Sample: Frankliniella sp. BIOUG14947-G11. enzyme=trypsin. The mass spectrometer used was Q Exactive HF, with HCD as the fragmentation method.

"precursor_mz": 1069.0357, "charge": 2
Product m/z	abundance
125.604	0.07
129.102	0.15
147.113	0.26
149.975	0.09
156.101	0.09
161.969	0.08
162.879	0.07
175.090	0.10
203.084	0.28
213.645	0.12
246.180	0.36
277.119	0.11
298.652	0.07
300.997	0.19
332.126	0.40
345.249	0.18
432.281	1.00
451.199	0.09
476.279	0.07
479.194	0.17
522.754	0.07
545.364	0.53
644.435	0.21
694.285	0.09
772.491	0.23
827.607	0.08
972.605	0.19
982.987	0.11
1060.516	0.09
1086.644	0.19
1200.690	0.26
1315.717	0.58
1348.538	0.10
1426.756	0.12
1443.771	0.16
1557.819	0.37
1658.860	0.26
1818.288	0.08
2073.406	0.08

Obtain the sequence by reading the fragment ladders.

The neutral mass is 2136.057 Da for the 2+ precursor at m/z 1069.0357.

The y ions, taken from the C-terminus, build up from water plus a proton (19.018):
y1 147.113: +128.095 = K
y2 246.180: +99.067 = V
y3 345.249: +99.069 = V
y4 432.281: +87.032 = S
y5 545.364: +113.083 = L/I
y6 644.435: +99.071 = V
y7 772.491: +128.056 = Q
y ion 972.605: +200.114 = perhaps L/I + S, or T + V (order unknown)
y ion 1086.644: +114.039 = N
y ion 1200.690: +114.046 = N
y ion 1315.717: +115.027 = D
y ion 1443.771: +128.054 = Q
y ion 1557.819: +114.048 = N
y ion 1658.860: +101.041 = T
End of the y ladder to MH+: 478.20 = an unassigned stretch

We read the b series from the N-terminus, starting from a proton (1.007):
b2 203.084: +202.077 = perhaps A + M, or C + V, or D + S, or T + T (order unknown)
b3 332.126: +129.042 = E
b4 479.194: +147.068 = F
b6 694.285: +215.091 = perhaps N + T, or Q + S (order unknown)

Reading, N- to C-terminus: <gap 202.077>EFTNQDNN<gap 200.114>QVLSVVK (unresolved stretches are given as masses). I and L are not distinguished.

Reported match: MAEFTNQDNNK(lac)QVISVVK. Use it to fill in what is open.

202.077: MA, 202.078 by calculation
200.114: K(lac), 200.116 by calculation
Peptide mass: 2136.052 Da (calculated).

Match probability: 90%
Interpreted peaks: 129.10 = y1-H2O | 147.11 = y1 | 175.09 = a2 | 203.08 = b2 | 246.18 = y2 | 277.12 = internal EF | 332.13 = b3 | 345.25 = y3 | 432.28 = y4 | 451.20 = a4 | 479.19 = b4 | 545.36 = y5 | 644.44 = y6 | 694.29 = b6 | 772.49 = y7 | 972.61 = y8 | 1060.52 = precursor-NH3^2+ | 1086.64 = y9 | 1200.69 = y10 | 1315.72 = y11 | 1348.54 = b11-NH3 | 1426.76 = y12-NH3 | 1443.77 = y12 | 1557.82 = y13 | 1658.86 = y14